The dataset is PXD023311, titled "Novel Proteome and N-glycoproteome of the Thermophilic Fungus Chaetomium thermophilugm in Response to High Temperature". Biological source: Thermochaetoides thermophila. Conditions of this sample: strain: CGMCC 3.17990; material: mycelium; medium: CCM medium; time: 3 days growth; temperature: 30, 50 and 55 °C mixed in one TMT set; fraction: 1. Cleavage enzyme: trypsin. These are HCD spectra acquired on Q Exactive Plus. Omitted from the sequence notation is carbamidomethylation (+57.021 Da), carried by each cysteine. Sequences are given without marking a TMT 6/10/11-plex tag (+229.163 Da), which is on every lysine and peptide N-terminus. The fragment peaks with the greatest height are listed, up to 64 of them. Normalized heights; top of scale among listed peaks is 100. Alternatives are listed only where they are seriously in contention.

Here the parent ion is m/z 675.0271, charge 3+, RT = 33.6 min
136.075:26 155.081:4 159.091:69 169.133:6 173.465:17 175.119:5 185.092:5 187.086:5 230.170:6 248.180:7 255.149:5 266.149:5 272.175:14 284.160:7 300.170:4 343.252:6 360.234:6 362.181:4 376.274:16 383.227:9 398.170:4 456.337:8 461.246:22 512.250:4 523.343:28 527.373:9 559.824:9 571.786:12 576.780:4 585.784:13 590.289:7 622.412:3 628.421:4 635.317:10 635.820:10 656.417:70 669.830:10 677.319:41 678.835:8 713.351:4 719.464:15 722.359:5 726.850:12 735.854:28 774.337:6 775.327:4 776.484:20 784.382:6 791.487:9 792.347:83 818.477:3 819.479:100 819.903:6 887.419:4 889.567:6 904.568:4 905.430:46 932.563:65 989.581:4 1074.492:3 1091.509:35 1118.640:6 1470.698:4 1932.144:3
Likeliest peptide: IIAEYIWIDSEGQTR
Conf.: 99%
Calculated mass: 2022.0625 Da | Share of listed intensity explained: 67% | Bonds covered: 12 of 14 | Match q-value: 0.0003 | Protein match: Glutamine synthetase (CTHT_0003770, G0RZQ2) | Protein positions: 25-39 | Taxon: Chaetomium thermophilum
Ion assignments: {"136.08": "immonium Y", "159.09": "immonium W", "175.12": "y1", "230.17": "tag ion", "272.18": "internal-IW-28", "300.17": "internal-IW", "343.25": "b1", "456.34": "b2", "461.25": "y4", "527.37": "b3", "590.29": "y5", "628.42": "a4", "656.42": "b4", "677.32": "y6", "774.34": "y7-18", "775.33": "y7-17", "791.49": "a5", "792.35": "y7", "819.48": "b5", "887.42": "y8-18", "904.57": "a6", "905.43": "y8", "932.56": "b6", "1074.49": "y9-17", "1091.51": "y9", "1118.64": "b7"}